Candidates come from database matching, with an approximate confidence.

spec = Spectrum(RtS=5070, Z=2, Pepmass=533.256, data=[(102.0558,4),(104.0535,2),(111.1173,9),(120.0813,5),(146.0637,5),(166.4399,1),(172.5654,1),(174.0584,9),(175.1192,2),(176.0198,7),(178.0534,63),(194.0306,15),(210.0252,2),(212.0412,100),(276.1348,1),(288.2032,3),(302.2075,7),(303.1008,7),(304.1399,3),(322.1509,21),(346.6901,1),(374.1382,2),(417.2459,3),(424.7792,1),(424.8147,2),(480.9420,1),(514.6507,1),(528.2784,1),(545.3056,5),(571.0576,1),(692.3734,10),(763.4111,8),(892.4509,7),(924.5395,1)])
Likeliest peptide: [+42.0106]-MEAFQELR
Chance of being right: 99%
Modifications: acetylation on the N-terminus | Matched intensity: 24% | Species: Homo sapiens | Order not fixed by the main ion series: none
Identified fragments: y1+ at 175.1192 | y2+ at 288.2032 | y3+ at 417.2459 | y4+ at 545.3056 | y5+ at 692.3734 | y5++ at 346.6901 | y6+ at 763.4111 | y7+ at 892.4509 | b1+ at 174.0584 | b2+ at 303.1008 | b3+ at 374.1382 | y4-NH3+ at 528.2784 | a1+ at 146.0637 | imm. E at 102.0558 | imm. M at 104.0535 | imm. F at 120.0813

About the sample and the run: Derived from Homo sapiens. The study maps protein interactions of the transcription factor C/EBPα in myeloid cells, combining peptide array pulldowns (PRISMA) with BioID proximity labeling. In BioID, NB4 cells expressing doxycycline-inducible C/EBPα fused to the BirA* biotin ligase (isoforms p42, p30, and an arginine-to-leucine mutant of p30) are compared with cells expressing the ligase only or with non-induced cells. The peptides result from digestion with trypsin. Precursors were fragmented using HCD.